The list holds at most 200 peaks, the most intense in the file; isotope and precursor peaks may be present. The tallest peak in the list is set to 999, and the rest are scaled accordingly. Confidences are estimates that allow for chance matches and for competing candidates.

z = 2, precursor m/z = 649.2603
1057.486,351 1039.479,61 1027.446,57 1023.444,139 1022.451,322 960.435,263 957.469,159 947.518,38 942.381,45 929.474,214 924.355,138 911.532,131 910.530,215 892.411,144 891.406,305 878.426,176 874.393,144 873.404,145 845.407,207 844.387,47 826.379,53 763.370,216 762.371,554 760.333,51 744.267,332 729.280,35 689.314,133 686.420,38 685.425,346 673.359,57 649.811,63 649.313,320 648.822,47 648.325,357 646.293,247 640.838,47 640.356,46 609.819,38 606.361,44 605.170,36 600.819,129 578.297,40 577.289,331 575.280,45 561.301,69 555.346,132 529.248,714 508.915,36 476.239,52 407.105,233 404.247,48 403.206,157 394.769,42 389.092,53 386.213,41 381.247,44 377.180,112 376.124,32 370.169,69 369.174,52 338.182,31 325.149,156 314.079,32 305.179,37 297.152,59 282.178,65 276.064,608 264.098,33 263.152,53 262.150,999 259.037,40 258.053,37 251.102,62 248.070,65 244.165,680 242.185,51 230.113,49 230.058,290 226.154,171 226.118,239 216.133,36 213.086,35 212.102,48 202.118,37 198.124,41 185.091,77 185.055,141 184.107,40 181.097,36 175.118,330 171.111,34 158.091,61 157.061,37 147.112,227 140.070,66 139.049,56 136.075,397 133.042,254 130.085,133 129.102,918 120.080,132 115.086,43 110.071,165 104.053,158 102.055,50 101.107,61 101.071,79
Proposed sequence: C(cam)DMENATVDSR, near certain, 99%
Elemental formula: C48H80N16O22S2
Theoretical neutral mass: 1296.5075 Da
Explained intensity: 32%
Identified fragments: 102.055 is immonium E, 104.053 is immonium M, 133.042 is a1, 158.091 is y1-NH3, 175.118 is y1, 248.070 is a2, 258.053 is b2-H2O, 262.150 is y2, 263.152 is y2 13C, 276.064 is b2, 377.180 is y3, 389.092 is b3-H2O, 407.105 is b3, 476.239 is y4, 577.289 is y5, 578.297 is y5 13C, 762.371 is y7, 763.370 is y7 13C, 873.404 is y8-H2O, 874.393 is y8-NH3, 891.406 is y8, 892.411 is y8 13C, 1022.451 is y9

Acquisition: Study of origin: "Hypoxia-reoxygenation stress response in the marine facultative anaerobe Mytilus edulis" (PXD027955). The sample comes from Mytilus edulis. Sample details: material: digestive gland mitochondria; extract: phosphoprotein enrichment; treatment: normoxic control. Digestion enzyme: trypsin. The instrument used was Q Exactive.